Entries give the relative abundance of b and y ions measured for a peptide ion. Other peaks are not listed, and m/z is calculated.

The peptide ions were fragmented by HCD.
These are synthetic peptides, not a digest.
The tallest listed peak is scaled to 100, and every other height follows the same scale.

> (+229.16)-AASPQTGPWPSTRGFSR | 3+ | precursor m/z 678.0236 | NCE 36
175.1190,65 y1
262.1510,4 y2
301.2073,33 b1
311.6746,3 y5++
362.1985,6 y6++
372.2444,33 b2
409.2194,3 y3
454.2408,25 y8++
459.2765,100 b3
466.2408,19 y4
547.2805,3 y9++
556.3292,3 b4
595.8069,22 y10++
624.3176,26 y11++
674.8415,10 y12++
684.3878,46 b5
723.3896,4 y6
738.8707,3 y13++
783.9149,7 b13++
785.4355,29 b6
787.3972,58 y14++
810.4217,6 y7
812.4257,4 b14++
830.9131,28 y15++
842.4570,83 b7
866.4317,46 y16++
885.9599,9 b15++
907.4744,32 y8
929.4759,51 b16++
1093.5537,4 y9
1125.5890,16 b9
1190.6066,6 y10
1247.6279,6 y11
1348.6757,3 y12

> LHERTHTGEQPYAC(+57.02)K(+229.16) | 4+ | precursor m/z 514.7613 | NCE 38
251.1503,11 b2
268.6568,10 y2++
354.5089,3 b9+++
376.2757,33 y1
380.1928,2 b3
387.7039,3 b6++
397.1951,8 b10+++
434.2334,2 y5++
438.2278,7 b7++
466.7385,7 b8++
531.2598,47 b9++
536.3064,56 y2
595.2891,100 b10++
607.3435,64 y3
637.3416,1 b5
643.8154,4 b11++
725.3471,2 b12++
770.4068,5 y4
774.4006,6 b6
875.4482,1 b7
1061.5123,5 b9
1189.5708,2 b10

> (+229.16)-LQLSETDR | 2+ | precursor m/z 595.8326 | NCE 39
175.1190,100 y1
290.1459,5 y2
343.2543,30 b1
391.1936,20 y3
471.3128,33 b2
520.2361,2 y4
584.3969,19 b3
607.2682,8 y5
671.4290,12 b4
720.3522,7 y6
800.4716,14 b5
848.4108,11 y7
901.5192,3 b6
1016.5461,18 b7

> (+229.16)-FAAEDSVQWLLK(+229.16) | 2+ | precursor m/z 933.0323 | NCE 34
376.2757,100 y1
377.2386,45 b1
448.2757,40 b2
489.3598,63 y2
519.3129,26 b3
602.4438,42 y3
648.3555,26 b4
763.3824,76 b5
788.5232,40 y4
850.4144,33 b6
916.5817,27 y5
949.4828,32 b7
1015.6501,8 y6
1077.5414,55 b8
1102.6823,37 y7
1217.7091,14 y8
1263.6207,23 b9
1346.7517,12 y9
1376.7048,22 b10
1417.7888,11 y10
1488.8259,15 y11
1489.7888,22 b11

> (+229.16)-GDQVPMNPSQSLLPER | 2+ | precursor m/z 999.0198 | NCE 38
175.1190,29 y1
287.1917,7 b1
401.2143,31 y3
402.2186,83 b2
514.2984,9 y4
530.2772,100 b3
627.3824,6 y5
629.3456,67 b4
714.4145,6 y6
726.3984,5 b5
842.4730,4 y7
857.4388,11 b6
971.4818,20 b7
1026.5579,22 y9
1140.6007,6 y10
1271.6412,5 y11
1368.6940,54 y12
1467.7625,4 y13
1595.8210,6 y14
1596.8253,5 b13

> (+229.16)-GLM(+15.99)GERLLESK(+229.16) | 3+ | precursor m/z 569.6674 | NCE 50
287.1917,82 b1
376.2757,44 y1
400.2757,79 b2
463.3078,100 y2
487.8134,11 y6++
547.3112,10 b3
552.3347,8 y7++
580.8455,15 y8++
592.3503,83 y3
604.3326,7 b4
705.4344,59 y4
733.3752,4 b5
818.5185,30 y5